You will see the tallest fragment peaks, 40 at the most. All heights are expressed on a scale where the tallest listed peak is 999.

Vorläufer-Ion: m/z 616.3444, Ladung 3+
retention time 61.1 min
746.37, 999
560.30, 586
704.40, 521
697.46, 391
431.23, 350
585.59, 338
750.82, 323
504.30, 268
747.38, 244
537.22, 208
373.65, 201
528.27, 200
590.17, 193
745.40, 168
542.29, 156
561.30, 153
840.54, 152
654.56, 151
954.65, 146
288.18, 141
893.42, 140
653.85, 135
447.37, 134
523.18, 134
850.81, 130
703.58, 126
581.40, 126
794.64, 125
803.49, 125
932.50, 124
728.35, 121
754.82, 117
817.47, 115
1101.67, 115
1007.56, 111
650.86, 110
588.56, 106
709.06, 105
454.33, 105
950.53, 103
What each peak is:
* 431.23 = y4
* 560.30 = y5 +E
* 746.37 = y6 +W
* 373.65 = y6++
* 893.42 = y7 +F
* 447.37 = y7++
* 950.53 = y8 +G
* 1007.56 = y9 +G
* 504.30 = y9++
* 653.85 = y12++ +IGE
* 697.46 = y13++ +S
* 803.49 = y15++ +VL
* 454.33 = b4
* 840.54 = b8
* 954.65 = b10 +GG
* 1101.67 = b11 +F
* 709.06 = b13++ +WE
* 850.81 = b16++ +GQV
* 932.50 = y8-H2O
* 542.29 = y5-H2O or b11-H2O++
* 728.35 = y6-H2O or b14-H2O++
* 561.30 = y5 13C
* 747.38 = y6 13C
Call: IKVLSIGEGGFWEGQVK
Confidence: high
Next best: nothing close
Theoretical neutral mass: 1845.9989 Da | Precursor mass error: +6.8 ppm | Intensity explained: 61% | Order not fixed by the main ion series: I1-K2, V3-L4, I6-E8, G14-V16

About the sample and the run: Species listed for the study: Mus musculus and Rattus norvegicus. Sample details: material: brain membrane fraction; treatment: affinity purification with anti-CAC1E; method: Orbitrap Elite, CID top10. The sample was digested using trypsin. Note that fragmentation was by CID. Expect fragment mass errors of up to 0.5 m/z.